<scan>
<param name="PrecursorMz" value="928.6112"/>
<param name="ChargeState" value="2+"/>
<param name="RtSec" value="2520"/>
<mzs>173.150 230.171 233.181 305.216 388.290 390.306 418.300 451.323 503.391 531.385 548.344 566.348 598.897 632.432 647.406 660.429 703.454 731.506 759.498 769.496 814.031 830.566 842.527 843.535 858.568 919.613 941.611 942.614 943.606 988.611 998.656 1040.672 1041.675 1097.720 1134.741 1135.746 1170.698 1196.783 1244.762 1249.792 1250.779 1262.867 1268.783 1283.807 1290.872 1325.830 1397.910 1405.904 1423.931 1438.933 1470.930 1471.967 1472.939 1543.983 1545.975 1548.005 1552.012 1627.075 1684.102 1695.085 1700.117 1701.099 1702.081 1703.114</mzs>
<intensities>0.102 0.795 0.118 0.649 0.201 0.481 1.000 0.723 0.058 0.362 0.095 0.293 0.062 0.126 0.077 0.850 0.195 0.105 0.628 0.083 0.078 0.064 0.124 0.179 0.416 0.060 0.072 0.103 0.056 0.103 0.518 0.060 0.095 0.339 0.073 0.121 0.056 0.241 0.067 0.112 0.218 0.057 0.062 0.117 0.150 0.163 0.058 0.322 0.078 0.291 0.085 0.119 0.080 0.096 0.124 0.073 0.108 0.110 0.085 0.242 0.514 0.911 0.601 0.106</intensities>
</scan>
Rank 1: (tmtpro)-ILEVVK(tmtpro)DK(tmtpro)
Confidence: very strong
PTMs: a TMTpro tag on the N-terminus, a TMTpro tag on K6 and a TMTpro tag on K8 | Elemental formula: C67[13C]21H153N13[15N]6O22 | Theoretical neutral mass: 1855.1964 Da | Intensity explained: 56% | Bonds covered: 7 of 7 | Organism: Mus musculus | Observed mass: 1855.208 Da | Stretches of unproven order: none
Peak annotations:
ion	m/z
tag ion	305.216
a1+	390.306
b1+	418.300
y1+	451.323
a2+	503.391
b2+	531.385
y2-H2O+	548.344
y2+	566.348
y5++	598.897
a3+	632.432
internal-VK(tmtpro)D	647.406
b3+	660.429
b7++	703.454
a4+	731.506
b4+	759.498
b5+	858.568
parent-H2O++	919.613
y3+	998.656
y4+	1097.720
y5+	1196.783
b6+	1290.872
y6+	1325.830
b7+	1405.904
y7+	1438.933

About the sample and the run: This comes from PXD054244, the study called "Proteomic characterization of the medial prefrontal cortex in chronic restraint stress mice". The sample was obtained from Mus musculus. The sample was digested using trypsin. The peptides were measured on Orbitrap Fusion Lumos.